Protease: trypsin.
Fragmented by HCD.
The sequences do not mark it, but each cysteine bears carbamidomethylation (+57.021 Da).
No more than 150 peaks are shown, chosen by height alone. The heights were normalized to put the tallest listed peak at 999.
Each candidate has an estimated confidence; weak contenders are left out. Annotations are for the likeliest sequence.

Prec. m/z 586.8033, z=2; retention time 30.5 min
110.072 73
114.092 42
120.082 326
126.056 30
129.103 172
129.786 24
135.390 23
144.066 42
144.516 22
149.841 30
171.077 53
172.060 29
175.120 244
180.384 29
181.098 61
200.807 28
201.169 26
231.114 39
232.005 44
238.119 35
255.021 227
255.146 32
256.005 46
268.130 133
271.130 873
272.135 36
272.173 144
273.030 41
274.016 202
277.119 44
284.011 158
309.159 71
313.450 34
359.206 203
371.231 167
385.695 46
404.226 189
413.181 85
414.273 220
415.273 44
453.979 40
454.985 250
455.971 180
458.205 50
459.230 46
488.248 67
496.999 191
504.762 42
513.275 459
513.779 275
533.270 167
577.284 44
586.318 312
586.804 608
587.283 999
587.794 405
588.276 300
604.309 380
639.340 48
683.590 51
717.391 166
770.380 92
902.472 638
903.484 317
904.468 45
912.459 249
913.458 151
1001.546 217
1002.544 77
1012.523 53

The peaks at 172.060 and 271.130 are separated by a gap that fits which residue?
Gap: 99.070 | Match: valine (V) | Residue mass: 99.068

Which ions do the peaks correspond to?
m/z 175.120: y1 +R
m/z 404.226: y3 +TQ
m/z 533.270: y4 +E
m/z 604.309: y5 +A
m/z 717.391: y6 +L
m/z 902.472: y8 +GQ
m/z 1001.546: y9 +V
m/z 172.060: b1 +(ac)-E
m/z 271.130: b2 +V
m/z 144.066: a1
m/z 586.804: p²⁺
m/z 272.135: b2 13C
m/z 1002.544: y9 13C

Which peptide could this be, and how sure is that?
(ac)-EVGQLAETQR, probability 99%

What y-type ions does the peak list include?
y1, y3, y4, y5, y6, y8 and y9.

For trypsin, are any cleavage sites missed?
Count: 0.

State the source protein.
Progonadoliberin-1 (GNRH1, P01148), residues 51 to 60.